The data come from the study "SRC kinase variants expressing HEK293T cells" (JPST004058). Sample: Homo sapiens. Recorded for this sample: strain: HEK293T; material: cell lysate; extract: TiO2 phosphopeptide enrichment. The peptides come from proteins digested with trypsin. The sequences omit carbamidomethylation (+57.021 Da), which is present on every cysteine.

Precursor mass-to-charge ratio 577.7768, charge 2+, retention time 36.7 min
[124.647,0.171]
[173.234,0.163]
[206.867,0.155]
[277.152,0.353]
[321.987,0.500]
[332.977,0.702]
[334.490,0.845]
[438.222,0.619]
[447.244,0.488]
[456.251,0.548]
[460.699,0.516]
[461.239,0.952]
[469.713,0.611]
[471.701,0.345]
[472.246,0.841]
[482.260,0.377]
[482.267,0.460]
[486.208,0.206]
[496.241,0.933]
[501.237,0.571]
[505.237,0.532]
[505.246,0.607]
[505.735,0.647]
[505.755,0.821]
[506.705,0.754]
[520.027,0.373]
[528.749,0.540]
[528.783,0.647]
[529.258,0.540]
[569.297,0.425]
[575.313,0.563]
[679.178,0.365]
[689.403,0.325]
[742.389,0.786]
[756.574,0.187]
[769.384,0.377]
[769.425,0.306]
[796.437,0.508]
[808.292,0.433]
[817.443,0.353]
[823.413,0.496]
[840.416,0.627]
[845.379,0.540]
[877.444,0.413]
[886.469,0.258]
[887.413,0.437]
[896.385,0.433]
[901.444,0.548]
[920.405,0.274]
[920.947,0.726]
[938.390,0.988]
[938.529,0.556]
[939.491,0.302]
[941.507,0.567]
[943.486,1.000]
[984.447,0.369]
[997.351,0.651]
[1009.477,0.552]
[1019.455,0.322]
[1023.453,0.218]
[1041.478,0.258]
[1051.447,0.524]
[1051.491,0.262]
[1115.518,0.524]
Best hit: LGS[Phospho]EIRDSVV 0.98
Molecular formula: C45H80N13O20P
Calculated mass: 1153.5380 Da
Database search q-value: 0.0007
Protein: Semaphorin-4B (SEMA4B, Q9NPR2)
Protein's organism: Homo sapiens
Ion assignments: [(575.313, "y(5)"), (817.443, "y(7)"), (984.447, "y(8)"), (1041.478, "y(9)"), (938.390, "b(8)"), (886.469, "y(8)-H3PO4"), (943.486, "y(9)-H3PO4"), (1023.453, "y(9)-H2O"), (472.246, "y(9)-H3PO4^2"), (482.260, "b(5)-H3PO4"), (840.416, "b(8)-H3PO4"), (920.405, "b(8)-H2O"), (460.699, "b(8)-H2O^2"), (939.491, "b(9)-H3PO4"), (1019.455, "b(9)-H2O"), (528.783, "precursor-H3PO4^2")]